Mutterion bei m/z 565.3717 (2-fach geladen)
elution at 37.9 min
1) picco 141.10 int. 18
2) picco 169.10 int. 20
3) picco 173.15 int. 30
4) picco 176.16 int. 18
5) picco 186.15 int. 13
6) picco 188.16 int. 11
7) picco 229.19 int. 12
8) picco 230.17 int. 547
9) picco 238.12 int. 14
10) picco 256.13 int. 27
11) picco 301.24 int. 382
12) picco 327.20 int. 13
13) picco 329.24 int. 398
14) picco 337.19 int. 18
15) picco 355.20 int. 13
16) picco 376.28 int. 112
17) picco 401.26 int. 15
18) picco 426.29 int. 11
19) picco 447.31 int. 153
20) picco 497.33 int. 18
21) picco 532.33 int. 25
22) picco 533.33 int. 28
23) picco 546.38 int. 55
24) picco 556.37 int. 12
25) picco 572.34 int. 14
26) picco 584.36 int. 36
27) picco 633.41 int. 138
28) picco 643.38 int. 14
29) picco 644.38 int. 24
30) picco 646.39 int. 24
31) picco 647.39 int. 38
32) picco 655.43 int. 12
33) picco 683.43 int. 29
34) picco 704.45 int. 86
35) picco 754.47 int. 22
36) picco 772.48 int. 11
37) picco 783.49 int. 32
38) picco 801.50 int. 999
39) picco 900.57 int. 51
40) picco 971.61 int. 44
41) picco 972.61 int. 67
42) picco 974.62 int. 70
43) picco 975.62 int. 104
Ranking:
#1 (tmt)-VPASVAK(tmt) (confident)
Mass error: +1.4 ppm; Matched intensity: 83%; Backbone bonds with an ion: 6 of 6; Source protein: Mitochondrial antiviral-signaling protein (Mavs, Q8VCF0); Location: 340-346; Observed mass: 1128.729 Da
Peak labels:
  376.28 y1+
  447.31 y2+
  546.38 y3+
  633.41 y4+
  704.45 y5+
  801.50 y6+
  401.26 y6++
  329.24 b1+
  426.29 b2+
  497.33 b3+
  584.36 b4+
  683.43 b5+
  754.47 b6+
  783.49 y6-H2O+
  301.24 a1+
  655.43 a5+
  556.37 prec-H2O++
  141.10 int PA-CO
  169.10 int PA
  238.12 int PAS-H2O
  256.13 int PAS
  355.20 int PASV
  230.17 intact tag

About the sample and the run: The biological source of the sample is Mus musculus. The sample: run type: fraction series; material: liver; genotype: Hlcs floxed; time: 24 h fasted; tmt mix: eGFP-injected control and iCre-injected Hlcs liver knockout; fraction: 9. enzyme=trypsin. Run on Orbitrap Fusion Lumos, fragmented with HCD.